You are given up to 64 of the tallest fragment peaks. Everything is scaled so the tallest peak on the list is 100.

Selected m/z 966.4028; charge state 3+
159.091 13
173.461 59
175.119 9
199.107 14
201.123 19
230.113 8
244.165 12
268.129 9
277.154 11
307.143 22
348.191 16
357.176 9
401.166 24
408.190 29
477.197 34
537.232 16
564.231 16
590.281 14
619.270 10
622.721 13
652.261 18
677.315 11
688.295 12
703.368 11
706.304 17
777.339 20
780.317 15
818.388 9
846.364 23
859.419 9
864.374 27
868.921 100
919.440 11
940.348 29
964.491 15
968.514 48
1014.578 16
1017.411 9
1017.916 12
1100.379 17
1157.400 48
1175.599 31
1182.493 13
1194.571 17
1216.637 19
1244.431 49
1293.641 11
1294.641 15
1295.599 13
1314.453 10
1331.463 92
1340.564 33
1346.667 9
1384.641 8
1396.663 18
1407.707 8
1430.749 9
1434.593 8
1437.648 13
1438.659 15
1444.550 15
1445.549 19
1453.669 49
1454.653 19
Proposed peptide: ASPTSDFASPTYDLISSGC(cam)C(cam)QDETC(cam)K (confidence 0.99)
Mods: carbamidomethylation on C19, carbamidomethylation on C20 and carbamidomethylation on C25; Monoisotopic mass: 2896.1837 Da; Precursor mass error: +1.0 ppm; Neutral mass: 2896.187 Da; Order taken from the database: A1-T4, S5-F7, P10-D13, C25-K26
Labelled peaks:
- y(2), 307.14
- y(3), 408.19
- y(4), 537.23
- y(5), 652.26
- y(6), 780.32
- y(7), 940.35
- y(8), 1100.38
- y(9), 1157.40
- y(10), 1244.43
- y(10) 2+, 622.72
- y(11), 1331.46
- y(12), 1444.55
- y(17) 2+, 1017.41
- b(4), 357.18
- b(7), 706.30
- b(8), 777.34
- b(9), 864.37
- b(13), 1340.56
- b(7)-H2O, 688.30
- b(9)-H2O, 846.36
- int PT, 199.11
- int IS, 201.12
- int PTSD, 401.17
- int PTYD, 477.20
- int PTYDL, 590.28
- int PTSDFA, 619.27
- int PTYDLI, 703.37
- y(17) 2+ 13C, 1017.92
- y(12) 13C, 1445.55

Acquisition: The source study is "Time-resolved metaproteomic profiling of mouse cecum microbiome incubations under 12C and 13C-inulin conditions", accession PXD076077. Protease used: trypsin. Acquisition: HCD on Orbitrap Fusion.